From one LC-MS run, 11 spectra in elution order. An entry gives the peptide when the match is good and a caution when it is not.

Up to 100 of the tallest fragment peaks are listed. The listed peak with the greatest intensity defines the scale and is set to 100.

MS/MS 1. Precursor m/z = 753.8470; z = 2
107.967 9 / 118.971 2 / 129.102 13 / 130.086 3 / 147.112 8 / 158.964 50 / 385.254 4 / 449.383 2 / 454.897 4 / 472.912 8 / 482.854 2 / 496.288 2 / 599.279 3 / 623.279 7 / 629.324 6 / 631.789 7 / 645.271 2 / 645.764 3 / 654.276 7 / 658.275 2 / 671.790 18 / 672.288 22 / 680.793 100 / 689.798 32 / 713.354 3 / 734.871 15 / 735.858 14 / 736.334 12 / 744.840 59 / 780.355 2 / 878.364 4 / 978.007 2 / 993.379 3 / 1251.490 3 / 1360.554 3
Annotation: -
Candidates, best first: no peptide assigned

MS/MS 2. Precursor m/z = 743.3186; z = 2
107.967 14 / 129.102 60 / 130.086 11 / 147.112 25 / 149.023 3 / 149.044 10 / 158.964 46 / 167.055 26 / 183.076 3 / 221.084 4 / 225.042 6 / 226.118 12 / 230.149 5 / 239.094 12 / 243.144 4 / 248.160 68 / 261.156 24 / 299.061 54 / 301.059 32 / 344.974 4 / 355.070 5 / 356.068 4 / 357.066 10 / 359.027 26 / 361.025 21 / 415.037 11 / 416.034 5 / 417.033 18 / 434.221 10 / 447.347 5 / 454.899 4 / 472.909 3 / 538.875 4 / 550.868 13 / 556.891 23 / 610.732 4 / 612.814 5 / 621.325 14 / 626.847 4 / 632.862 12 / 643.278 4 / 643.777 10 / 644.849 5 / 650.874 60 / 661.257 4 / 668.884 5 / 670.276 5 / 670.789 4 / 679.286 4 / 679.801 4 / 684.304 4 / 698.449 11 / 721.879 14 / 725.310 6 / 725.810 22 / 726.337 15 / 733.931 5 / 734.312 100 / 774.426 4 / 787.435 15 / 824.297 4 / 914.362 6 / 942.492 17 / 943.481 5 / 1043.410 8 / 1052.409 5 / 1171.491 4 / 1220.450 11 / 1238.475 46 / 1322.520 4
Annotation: y1-H2O 129.102, y1-NH3 130.086, y1 147.112, b2-H2O 183.076, y2-H2O 230.149, y2 248.160, y4 434.221, b11-H2O++ 610.732, y11++ 643.278, b12-H2O++ 661.257, prec-H2O++ 734.312, b7 824.297, y8 914.362, y9 1043.410, b9 1052.409, y10 1171.491, b11-H2O 1220.450, b11 1238.475
Candidates, best first: {"EANKEDDVEADTK with a sodium ion in place of a proton (+21.982 Da) (unlocalised)": 0.90}

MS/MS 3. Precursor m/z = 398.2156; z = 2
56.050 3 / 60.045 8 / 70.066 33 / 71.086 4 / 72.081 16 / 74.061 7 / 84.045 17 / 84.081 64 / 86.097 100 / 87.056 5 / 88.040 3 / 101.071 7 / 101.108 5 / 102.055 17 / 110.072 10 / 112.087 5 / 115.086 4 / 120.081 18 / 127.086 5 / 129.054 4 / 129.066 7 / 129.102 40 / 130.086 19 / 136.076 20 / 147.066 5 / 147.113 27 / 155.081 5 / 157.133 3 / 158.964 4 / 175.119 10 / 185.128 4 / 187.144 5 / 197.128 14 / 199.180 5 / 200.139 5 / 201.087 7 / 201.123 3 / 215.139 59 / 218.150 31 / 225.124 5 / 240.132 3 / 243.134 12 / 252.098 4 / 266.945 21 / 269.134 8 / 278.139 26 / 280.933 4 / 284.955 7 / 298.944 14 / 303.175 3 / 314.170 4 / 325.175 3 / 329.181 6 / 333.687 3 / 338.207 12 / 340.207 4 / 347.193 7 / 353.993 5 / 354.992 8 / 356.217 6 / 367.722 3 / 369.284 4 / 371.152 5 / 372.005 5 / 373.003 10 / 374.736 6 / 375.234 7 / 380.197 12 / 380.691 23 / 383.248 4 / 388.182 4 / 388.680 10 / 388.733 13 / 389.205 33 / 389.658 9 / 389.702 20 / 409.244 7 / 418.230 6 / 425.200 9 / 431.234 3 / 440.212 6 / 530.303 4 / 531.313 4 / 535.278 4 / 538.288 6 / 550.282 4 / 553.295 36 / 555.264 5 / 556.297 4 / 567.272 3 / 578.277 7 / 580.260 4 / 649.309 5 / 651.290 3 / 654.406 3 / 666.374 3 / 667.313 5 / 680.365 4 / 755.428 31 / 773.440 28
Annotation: immonium E-H2O 84.045, immonium K-NH3 84.081, immonium L/I 86.097, immonium K 101.108, a1 102.055, y1-H2O 129.102, y1-NH3 130.086, y1 147.113, y2-H2O 200.139, y2-NH3 201.123, a2 215.139, y2 218.150, b2-H2O 225.124, b2 243.134, y6-NH3++ 325.175, b3-H2O 338.207, b3 356.217, prec-H2O++ 389.205, prec-NH3++ 389.702, b4-H2O 409.244, y4 440.212, y5-H2O 535.278, a5 550.282, y5 553.295, b5 578.277, b6 649.309, y6 666.374
Candidates, best first: {"EILAEAK with a sodium ion in place of a proton (+21.982 Da) (unlocalised)": 0.90}

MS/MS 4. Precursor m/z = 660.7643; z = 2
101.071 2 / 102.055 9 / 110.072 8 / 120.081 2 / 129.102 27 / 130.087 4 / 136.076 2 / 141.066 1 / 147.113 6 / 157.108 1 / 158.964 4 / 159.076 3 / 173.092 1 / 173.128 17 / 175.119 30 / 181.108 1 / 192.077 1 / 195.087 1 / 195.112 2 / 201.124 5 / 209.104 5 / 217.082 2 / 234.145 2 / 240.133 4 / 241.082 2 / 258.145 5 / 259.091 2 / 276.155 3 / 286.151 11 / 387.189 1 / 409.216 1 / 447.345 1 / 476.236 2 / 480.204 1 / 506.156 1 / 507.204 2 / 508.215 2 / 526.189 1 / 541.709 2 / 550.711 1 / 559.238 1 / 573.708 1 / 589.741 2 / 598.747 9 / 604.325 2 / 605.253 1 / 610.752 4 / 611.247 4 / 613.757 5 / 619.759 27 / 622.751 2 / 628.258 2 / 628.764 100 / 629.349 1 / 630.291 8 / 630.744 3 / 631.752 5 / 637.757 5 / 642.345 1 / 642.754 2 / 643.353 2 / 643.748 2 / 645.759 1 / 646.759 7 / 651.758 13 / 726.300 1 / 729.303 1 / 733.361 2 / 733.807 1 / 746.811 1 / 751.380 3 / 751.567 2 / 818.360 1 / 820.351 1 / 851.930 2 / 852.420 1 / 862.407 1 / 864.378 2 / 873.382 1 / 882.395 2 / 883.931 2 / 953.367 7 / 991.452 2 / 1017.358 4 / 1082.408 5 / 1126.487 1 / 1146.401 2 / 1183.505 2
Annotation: immonium Q 101.071, immonium E 102.055, immonium Y 136.076, b2-H2O 141.066, y1-H2O 157.108, b2 159.076, y1 175.119, y2-H2O 286.151, b5-CH4SO 506.156, y8++ 508.215, prec-CH4SO++ 628.764, prec-H2O++ 651.758, y6-H2O 733.361, y6 751.380, b9-CH4SO 953.367, b9 1017.358, b10-CH4SO 1082.408, b10 1146.401
Candidates, best first: {"SAM[+15.9949]PEGYVQER + a calcium ion in place of two protons (+37.947 Da) (site open)": 0.90}

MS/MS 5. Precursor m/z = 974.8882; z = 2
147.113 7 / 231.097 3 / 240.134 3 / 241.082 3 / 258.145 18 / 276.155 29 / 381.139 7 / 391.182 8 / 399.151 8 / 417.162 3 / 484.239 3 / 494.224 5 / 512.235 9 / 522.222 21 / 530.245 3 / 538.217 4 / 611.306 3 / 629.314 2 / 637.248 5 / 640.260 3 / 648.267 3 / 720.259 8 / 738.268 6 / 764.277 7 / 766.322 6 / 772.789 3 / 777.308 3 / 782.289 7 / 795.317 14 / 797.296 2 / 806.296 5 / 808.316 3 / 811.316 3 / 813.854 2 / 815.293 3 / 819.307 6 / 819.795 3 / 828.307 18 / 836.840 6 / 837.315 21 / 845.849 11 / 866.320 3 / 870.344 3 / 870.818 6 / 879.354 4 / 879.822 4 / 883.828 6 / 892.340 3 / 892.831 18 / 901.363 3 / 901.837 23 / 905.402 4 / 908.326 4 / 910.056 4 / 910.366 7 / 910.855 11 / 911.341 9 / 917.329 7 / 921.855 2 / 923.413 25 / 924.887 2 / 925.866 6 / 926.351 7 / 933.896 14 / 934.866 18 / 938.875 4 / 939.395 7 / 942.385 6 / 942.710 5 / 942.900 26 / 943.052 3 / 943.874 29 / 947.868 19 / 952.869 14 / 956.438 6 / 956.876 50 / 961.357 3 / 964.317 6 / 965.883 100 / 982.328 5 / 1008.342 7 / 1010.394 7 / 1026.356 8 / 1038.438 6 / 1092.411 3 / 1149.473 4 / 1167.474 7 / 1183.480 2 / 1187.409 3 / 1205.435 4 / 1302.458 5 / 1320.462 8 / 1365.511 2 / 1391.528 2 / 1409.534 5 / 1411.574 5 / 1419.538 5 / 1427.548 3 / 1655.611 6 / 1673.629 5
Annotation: y1 147.113, a2 231.097, b2-H2O 241.082, y2-H2O 258.145, y2 276.155, y3 391.182, b4-H2O 399.151, b4 417.162, b5-H2O 512.235, y4 522.222, b5 530.245, b6-H2O 611.306, b6 629.314, y5 637.248, b7-H2O 764.277, y7-H2O 777.308, b7 782.289, y7 795.317, b15-H2O++ 828.307, y15-H2O++ 836.840, b15++ 837.315, y15++ 845.849, b16-H2O++ 892.831, y16-H2O++ 901.363, b16++ 901.837, y8-H2O 905.402, y16++ 910.366, y8 923.413, prec-H2O++ 965.883, b9-H2O 1008.342, b9 1026.356, y9 1038.438, y10-H2O 1149.473, y10 1167.474, y11-H2O 1302.458, y11 1320.462, b13-H2O 1409.534, y12 1419.538, b13 1427.548, b15-H2O 1655.611, b15 1673.629
Candidates, best first: {"EEGTLVDEDKGTDMDEK plus a calcium ion in place of two protons (+37.947 Da), site not determined": 0.90}

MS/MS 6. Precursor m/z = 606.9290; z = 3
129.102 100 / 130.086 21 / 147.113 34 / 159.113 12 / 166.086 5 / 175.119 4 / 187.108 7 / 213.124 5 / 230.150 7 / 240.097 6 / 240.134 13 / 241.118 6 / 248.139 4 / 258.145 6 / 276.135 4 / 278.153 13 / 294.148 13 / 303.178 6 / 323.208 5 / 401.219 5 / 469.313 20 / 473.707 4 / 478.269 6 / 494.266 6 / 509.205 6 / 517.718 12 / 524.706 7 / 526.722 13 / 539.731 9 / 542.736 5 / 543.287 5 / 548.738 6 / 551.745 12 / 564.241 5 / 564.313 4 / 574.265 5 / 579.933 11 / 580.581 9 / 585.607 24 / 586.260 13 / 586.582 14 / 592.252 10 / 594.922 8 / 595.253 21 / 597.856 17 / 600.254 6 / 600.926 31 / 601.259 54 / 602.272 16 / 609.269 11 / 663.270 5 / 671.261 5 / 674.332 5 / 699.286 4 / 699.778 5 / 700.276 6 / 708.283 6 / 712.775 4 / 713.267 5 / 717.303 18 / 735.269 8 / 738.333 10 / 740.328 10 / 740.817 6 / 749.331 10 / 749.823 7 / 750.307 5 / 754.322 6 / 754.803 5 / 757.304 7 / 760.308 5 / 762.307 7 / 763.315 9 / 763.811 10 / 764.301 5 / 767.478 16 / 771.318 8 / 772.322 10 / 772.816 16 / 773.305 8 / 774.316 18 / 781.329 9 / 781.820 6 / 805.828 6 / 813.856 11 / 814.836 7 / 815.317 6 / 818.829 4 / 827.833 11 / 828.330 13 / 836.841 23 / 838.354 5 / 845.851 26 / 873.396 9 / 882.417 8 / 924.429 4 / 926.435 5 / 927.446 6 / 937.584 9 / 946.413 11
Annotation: y1-H2O 129.102, y1-NH3 130.086, y1 147.113, int VS-CO 159.113, int VS 187.108, a2 230.150, b2-H2O 240.134, b2-NH3 241.118, b2 258.145, y2 278.153, y4 478.269, y10-H2O++ 542.736, y10++ 551.745, y11-H2O++ 600.254, prec-H2O+++ 600.926, prec-NH3+++ 601.259, b5 602.272, b12++ 671.261, b6-H2O 699.286, b6-NH3 700.276, y13-H2O++ 708.283, b13-H2O++ 712.775, b13-NH3++ 713.267, b6 717.303, b7-NH3 757.304, b14-H2O++ 762.307, b14++ 771.318, y14-H2O++ 772.322, y14-NH3++ 772.816, b7 774.316, y14++ 781.329, b15-H2O++ 827.833, b15-NH3++ 828.330, b15++ 836.841, y15++ 845.851, b8 873.396
Candidates, best first: {"KEQTDDGVSVEDTVMK + a calcium ion in place of two protons (+37.947 Da) (site open)": 0.90}

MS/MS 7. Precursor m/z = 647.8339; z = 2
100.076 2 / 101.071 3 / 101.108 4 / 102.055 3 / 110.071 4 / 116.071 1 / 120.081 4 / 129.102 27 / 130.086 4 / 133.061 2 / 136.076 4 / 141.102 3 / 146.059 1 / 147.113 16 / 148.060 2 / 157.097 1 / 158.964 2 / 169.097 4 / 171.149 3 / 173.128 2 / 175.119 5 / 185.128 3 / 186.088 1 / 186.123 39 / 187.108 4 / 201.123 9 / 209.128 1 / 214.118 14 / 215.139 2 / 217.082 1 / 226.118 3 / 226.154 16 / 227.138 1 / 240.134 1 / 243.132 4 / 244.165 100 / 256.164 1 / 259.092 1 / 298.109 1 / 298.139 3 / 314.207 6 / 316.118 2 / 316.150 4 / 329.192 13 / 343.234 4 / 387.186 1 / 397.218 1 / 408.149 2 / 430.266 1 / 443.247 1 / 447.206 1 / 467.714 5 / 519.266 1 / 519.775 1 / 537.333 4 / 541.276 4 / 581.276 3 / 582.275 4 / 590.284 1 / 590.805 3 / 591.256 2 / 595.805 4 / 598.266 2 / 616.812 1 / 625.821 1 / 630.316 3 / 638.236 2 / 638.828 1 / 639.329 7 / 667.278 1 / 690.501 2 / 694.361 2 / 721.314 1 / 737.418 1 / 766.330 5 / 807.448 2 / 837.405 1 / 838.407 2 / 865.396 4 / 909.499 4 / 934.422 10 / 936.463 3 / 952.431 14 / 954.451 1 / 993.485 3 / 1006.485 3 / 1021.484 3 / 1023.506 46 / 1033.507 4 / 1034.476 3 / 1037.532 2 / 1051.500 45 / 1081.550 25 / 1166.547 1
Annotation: immonium K 101.108, y1-H2O 129.102, y1-NH3 130.086, y1 147.113, int VG 157.097, int SV-H2O 169.097, a2 186.123, int SV 187.108, b2 214.118, y2-H2O 226.154, y2-NH3 227.138, y2 244.165, y3 343.234, b4 408.149, y4 430.266, y11++ 541.276, y12++ 590.805, prec-H2O++ 638.828, prec-NH3++ 639.329, b8 766.330, a9 837.405, b9 865.396, b10-H2O 934.422, b10 952.431, a11 1023.506, b11-H2O 1033.507, b11-NH3 1034.476, b11 1051.500, y11 1081.550
Candidates, best first: {"NVGDATSVVSVPK + a sodium ion in place of a proton (+21.982 Da) (site open)": 0.90}

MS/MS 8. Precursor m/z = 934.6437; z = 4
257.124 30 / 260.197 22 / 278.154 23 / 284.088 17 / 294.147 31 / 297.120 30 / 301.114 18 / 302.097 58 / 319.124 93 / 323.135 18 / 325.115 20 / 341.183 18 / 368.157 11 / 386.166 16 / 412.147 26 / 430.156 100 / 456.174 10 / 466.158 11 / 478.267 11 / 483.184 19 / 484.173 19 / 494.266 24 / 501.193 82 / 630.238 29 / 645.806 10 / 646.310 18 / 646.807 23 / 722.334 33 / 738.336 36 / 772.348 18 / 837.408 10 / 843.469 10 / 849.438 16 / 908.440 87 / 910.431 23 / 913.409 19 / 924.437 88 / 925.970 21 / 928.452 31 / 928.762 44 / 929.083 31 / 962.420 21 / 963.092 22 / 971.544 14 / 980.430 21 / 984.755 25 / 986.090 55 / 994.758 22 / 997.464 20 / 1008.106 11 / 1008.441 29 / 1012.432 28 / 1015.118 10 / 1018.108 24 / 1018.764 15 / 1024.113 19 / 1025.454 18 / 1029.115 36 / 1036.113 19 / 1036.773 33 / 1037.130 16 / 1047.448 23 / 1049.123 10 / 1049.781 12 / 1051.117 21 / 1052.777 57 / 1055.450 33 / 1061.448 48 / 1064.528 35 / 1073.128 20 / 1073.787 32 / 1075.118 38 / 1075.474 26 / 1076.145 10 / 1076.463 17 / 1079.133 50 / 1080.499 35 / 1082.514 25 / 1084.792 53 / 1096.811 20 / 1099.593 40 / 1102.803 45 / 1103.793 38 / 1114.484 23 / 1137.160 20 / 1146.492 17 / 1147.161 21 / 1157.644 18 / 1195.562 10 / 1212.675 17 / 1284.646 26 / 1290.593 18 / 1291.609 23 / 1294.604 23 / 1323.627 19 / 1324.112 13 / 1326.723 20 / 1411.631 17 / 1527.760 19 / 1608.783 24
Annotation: int GQA 257.124, b3-H2O 284.088, y2 294.147, b3 302.097, int EGQA 386.166, b4-H2O 412.147, b4 430.156, b5-H2O 483.184, b5-NH3 484.173, y4 494.266, b5 501.193, b6 630.238, y6 738.336, y7 837.408, y8 924.437, y26+++ 1012.432, y27+++ 1036.113, y28+++ 1079.133, y29+++ 1102.803, y11 1195.562, y13 1411.631
Candidates, best first: {"DEGQAEATNMDEDADGKK[+162.0528]EQTDDGVSVEDTVM[+15.9949]K": 0.20, "DEGQAEATNMDEDADGK[+162.0528]KEQTDDGVSVEDTVM[+15.9949]K": 0.15}
Localization is not certain.

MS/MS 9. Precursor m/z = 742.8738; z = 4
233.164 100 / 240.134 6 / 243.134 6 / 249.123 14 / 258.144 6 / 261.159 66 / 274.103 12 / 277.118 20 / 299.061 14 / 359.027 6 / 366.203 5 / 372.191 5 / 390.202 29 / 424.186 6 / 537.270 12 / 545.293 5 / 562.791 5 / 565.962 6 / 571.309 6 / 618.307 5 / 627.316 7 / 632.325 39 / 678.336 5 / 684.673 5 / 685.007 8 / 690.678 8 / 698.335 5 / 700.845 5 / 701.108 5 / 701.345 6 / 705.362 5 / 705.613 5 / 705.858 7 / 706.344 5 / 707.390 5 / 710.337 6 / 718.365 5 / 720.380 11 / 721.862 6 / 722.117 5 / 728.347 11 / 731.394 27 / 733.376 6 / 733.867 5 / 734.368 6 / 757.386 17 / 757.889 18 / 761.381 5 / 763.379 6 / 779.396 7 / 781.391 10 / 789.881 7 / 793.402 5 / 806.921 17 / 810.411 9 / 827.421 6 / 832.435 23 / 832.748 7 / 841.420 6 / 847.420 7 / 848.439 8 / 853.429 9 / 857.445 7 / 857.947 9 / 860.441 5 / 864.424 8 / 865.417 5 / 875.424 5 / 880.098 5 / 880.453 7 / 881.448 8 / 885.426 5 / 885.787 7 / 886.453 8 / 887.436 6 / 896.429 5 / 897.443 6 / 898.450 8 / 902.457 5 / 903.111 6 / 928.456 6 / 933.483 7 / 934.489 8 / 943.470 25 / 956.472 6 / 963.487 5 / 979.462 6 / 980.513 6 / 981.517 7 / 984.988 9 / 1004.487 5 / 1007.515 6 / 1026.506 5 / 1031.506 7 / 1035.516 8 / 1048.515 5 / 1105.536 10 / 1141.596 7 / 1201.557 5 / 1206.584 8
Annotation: a2 233.164, y2-H2O 258.144, b2 261.159, int TGD 274.103, b3-H2O 372.191, b3 390.202, int FEF 424.186, b4 537.270, b9-NH3++ 562.791, b9++ 571.309, b13++ 757.386, b13++ iso1 757.889, b6-H2O 761.381, b6 779.396, b14++ 806.921, b15-H2O++ 848.439, b15++ 857.445, b15++ iso1 857.947, y6-NH3 864.424, y6 881.448, b23+++ 898.450, b17++ 943.470, b18-H2O++ 984.988, b19-H2O++ 1035.516, b9 1141.596
Candidates, best first: {"LFEFLEKPHVTGDVTGDTTVSEK[+162.0528]EK": 0.85}

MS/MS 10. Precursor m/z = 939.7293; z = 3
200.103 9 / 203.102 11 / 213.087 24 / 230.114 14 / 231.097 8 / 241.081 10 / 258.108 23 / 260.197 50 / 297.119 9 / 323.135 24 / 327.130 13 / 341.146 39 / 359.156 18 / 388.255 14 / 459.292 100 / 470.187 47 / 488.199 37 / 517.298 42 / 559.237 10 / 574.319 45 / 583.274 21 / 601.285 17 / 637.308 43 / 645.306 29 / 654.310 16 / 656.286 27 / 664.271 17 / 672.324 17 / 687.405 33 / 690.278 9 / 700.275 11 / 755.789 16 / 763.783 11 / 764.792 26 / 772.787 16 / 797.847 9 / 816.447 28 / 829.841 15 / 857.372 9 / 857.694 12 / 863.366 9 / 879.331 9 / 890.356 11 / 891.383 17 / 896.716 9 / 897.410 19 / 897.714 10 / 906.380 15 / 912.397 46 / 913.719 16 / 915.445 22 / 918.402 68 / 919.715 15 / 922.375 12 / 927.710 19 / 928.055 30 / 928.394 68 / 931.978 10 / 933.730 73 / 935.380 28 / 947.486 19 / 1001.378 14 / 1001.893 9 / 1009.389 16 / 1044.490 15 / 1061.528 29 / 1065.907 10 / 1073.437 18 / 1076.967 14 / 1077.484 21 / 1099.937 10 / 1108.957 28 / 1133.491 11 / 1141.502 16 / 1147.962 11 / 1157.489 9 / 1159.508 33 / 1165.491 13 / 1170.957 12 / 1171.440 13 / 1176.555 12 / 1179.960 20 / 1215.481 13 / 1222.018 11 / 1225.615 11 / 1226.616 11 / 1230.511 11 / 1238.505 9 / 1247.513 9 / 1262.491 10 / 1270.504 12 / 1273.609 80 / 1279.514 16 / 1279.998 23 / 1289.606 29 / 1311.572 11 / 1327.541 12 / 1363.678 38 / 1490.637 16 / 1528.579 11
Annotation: int AQ 200.103, a2 203.102, b2-H2O 213.087, int TQ 230.114, b2 231.097, int QE 258.108, y2 260.197, int PDN 327.130, b3-H2O 341.146, b3 359.156, y3 388.255, y4 459.292, b4-H2O 470.187, b4 488.199, y5 574.319, b5-H2O 583.274, b5 601.285, y11++ 637.308, b6-H2O 654.310, b6 672.324, y6 687.405, b13-H2O++ 763.783, b13++ 772.787, y7 816.447, y14++ 829.841, y23+++ 896.716, b8 915.445, prec-CH4SO+++ 918.402, prec-H2O+++ 933.730, y8 947.486, b17++ 1001.378, y17++ 1009.389, b9 1044.490, y9 1061.528, b18++ 1065.907, y18++ 1073.437, y19-H2O++ 1099.937, y19++ 1108.957, y20-CH4SO++ 1133.491, b10-H2O 1141.502, b10 1159.508, y20++ 1165.491, b20-H2O++ 1170.957, b20-NH3++ 1171.440, y10 1176.555, b20++ 1179.960, b21++ 1215.481, b22-H2O++ 1270.504, y11 1273.609, b23-NH3++ 1327.541
Candidates, best first: {"ETQELAKDEDM[+15.9949]AEPDNMEIDAQIK, carrying a calcium ion in place of two protons (+37.947 Da) at an undetermined site": 0.85}

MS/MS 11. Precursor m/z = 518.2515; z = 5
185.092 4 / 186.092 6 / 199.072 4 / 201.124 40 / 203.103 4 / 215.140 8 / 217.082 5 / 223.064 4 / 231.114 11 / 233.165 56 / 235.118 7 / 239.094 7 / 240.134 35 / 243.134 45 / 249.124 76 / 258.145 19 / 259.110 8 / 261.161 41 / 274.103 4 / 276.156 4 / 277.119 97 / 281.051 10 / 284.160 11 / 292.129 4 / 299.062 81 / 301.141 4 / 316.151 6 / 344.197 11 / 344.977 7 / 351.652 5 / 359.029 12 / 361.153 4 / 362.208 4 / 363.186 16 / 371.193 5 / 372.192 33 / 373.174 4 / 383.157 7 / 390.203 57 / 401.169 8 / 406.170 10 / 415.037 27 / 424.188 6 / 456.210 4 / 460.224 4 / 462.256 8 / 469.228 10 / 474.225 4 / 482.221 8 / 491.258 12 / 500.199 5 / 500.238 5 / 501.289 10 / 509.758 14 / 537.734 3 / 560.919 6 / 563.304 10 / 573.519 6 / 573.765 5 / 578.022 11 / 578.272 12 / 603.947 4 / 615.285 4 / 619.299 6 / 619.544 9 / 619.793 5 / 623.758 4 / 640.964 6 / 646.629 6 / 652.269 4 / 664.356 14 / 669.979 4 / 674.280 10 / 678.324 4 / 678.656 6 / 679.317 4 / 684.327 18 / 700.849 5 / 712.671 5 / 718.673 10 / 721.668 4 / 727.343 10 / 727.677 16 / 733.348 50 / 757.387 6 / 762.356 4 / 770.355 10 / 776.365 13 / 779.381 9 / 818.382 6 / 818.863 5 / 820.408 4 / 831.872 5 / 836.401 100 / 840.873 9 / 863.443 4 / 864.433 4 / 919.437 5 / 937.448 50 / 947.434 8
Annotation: -
Candidates, best first: unknown

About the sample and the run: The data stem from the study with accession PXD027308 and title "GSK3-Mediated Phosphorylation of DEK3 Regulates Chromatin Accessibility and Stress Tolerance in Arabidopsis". Species: Arabidopsis thaliana. The proteins were cleaved with trypsin. Instrument: Q Exactive; fragmentation: HCD.